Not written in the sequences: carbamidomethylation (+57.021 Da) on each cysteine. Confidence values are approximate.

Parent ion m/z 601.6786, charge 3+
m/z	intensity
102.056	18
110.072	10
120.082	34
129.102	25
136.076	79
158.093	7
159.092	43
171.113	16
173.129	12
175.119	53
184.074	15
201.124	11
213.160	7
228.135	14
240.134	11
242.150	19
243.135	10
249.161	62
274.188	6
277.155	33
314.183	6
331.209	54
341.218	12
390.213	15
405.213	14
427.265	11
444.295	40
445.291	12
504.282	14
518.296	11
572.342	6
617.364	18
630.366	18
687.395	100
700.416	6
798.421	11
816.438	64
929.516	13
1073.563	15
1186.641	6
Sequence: LYLGAVLGSLEGWLGVR, probability 0.99
Modified residues: none; Formula: C85H135N21O22; Calculated monoisotopic mass: 1802.0091 Da; Bond coverage: 12 of 16; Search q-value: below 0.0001; Source protein: Cystathionine beta-lyase (NCU00522, Q7SCL5); Taxon: Neurospora crassa; Measured neutral mass: 1802.014 Da; Order not fixed by the main ion series: L1-Y2, L3-A5, G8-S9
Fragment assignments: {"immonium E": 102.056, "immonium Y": 136.076, "y1-NH3": 158.093, "immonium W": 159.092, "int(LG)": 171.113, "int(SL-CO)": 173.129, "y1": 175.119, "int(SL)": 201.124, "int(VL)": 213.160, "int(GAV)": 228.135, "int(LGA)": 242.150, "int(LE)": 243.135, "a2": 249.161, "y2": 274.188, "b2": 277.155, "y3-NH3": 314.183, "y3": 331.209, "int(LGAV)": 341.218, "int(YLGA)": 405.213, "y4-NH3": 427.265, "y4": 444.295, "b5": 518.296, "b6": 617.364, "y5": 630.366, "y6": 687.395, "y7-H2O": 798.421, "y7": 816.438, "y8": 929.516, "y10": 1073.563, "y11": 1186.641}

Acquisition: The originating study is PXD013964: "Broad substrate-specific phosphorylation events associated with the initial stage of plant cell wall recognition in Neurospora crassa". The sample was prepared from Neurospora crassa. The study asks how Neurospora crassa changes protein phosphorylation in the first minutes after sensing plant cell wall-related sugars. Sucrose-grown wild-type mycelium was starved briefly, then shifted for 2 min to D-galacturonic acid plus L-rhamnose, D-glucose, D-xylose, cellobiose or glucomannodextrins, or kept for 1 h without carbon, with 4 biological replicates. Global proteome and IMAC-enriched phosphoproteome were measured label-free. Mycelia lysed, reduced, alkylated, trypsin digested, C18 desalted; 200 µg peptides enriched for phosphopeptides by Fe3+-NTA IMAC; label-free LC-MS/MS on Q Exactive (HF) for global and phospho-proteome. Experimental condition: strain: FGSC 2489; genotype: wild type; medium: Vogel's salts, pre-grown on 2% sucrose; treatment: cellobiose; dose: 0.5%; time: 2 minute. Proteins were cut into peptides with trypsin.